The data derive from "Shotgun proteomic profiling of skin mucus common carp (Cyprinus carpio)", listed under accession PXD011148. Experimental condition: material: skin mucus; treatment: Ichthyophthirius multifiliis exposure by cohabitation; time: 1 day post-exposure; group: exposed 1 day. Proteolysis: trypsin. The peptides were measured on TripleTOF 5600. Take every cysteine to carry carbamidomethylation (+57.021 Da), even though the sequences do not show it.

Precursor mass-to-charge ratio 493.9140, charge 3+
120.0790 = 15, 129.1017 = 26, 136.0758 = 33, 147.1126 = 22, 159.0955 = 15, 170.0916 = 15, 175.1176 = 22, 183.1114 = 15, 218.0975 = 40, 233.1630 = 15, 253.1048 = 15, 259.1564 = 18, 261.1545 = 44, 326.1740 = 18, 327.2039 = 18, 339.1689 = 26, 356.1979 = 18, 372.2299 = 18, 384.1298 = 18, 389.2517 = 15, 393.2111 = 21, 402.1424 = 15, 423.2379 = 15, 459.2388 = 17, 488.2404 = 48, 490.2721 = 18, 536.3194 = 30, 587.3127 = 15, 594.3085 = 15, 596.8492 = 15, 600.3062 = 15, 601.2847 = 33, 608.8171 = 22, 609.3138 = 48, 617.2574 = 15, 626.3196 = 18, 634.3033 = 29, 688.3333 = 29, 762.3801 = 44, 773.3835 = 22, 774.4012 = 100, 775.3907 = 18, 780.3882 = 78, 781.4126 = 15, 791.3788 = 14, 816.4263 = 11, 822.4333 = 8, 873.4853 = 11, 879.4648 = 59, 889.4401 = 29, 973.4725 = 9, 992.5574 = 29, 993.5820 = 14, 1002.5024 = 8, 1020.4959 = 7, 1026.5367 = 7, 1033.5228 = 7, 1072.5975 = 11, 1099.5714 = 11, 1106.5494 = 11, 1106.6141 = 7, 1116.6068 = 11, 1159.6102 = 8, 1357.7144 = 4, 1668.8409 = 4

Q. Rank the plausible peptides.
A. NMQNLVEDFKNK, 0.99

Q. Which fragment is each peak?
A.
- y1, 147.1126
- y2, 261.1545
- y3, 389.2517
- y4, 536.3194
- y5++, 326.1740
- y6, 780.3882
- y7, 879.4648
- y8, 992.5574
- b5, 601.2847
- y1-H2O, 129.1017
- y3-NH3, 372.2299
- y6-H2O, 762.3801
- y10-H2O++, 608.8171
- y10-NH3++, 609.3138
- a2, 218.0975
- parent-NH3+++, 488.2404
- NLV internal, 327.2039
- immonium F, 120.0790

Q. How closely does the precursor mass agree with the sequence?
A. The calculated m/z is 493.9135, so the error is +0.9 ppm.

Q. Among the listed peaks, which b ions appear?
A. b5.

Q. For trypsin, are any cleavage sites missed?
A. 1: after K10.

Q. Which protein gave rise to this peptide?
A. Keratin 8 (A0A8C2IJM2), residues 647 to 658; the same sequence is also encoded elsewhere (other genes: 21).